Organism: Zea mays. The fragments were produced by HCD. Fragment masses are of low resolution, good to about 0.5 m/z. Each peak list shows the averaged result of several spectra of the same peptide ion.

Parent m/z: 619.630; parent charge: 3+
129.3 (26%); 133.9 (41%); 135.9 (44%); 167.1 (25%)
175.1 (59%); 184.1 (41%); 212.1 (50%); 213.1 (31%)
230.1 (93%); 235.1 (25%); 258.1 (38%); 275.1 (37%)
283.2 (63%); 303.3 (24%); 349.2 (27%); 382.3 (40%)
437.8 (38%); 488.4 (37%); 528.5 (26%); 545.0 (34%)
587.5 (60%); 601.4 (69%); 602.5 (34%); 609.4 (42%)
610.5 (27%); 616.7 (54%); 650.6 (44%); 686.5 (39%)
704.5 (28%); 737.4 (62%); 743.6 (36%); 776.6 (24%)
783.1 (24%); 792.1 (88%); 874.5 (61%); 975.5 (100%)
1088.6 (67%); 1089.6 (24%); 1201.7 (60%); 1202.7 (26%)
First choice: C(+57.02)NPNAVLLTHQSTMDR (99%)
PTMs: carbamidomethylation on C1 | Elemental formula: C75H125N25O26S2 | Monoisotopic mass: 1855.8669 Da | Order not fixed by the main ion series: C1-N2, A5-V6, S12-D15
Marked peaks:
129.3 (26%) = none; 133.9 (41%) = none; 135.9 (44%) = none; 167.1 (25%) = none
175.1 (59%) = y1; 184.1 (41%) = none; 212.1 (50%) = none; 213.1 (31%) = none
230.1 (93%) = none; 235.1 (25%) = none; 258.1 (38%) = none; 275.1 (37%) = b2
283.2 (63%) = none; 303.3 (24%) = none; 349.2 (27%) = none; 382.3 (40%) = none
437.8 (38%) = y7 2+; 488.4 (37%) = y8 2+; 528.5 (26%) = y14 3+; 545.0 (34%) = y9 2+
587.5 (60%) = none; 601.4 (69%) = y10 2+; 602.5 (34%) = none; 609.4 (42%) = y5
610.5 (27%) = none; 616.7 (54%) = none; 650.6 (44%) = none; 686.5 (39%) = y12 2+
704.5 (28%) = none; 737.4 (62%) = y6; 743.6 (36%) = y13 2+; 776.6 (24%) = none
783.1 (24%) = y14-H2O 2+; 792.1 (88%) = y14 2+; 874.5 (61%) = y7; 975.5 (100%) = y8
1088.6 (67%) = y9; 1089.6 (24%) = y9 iso1; 1201.7 (60%) = y10; 1202.7 (26%) = y10 iso1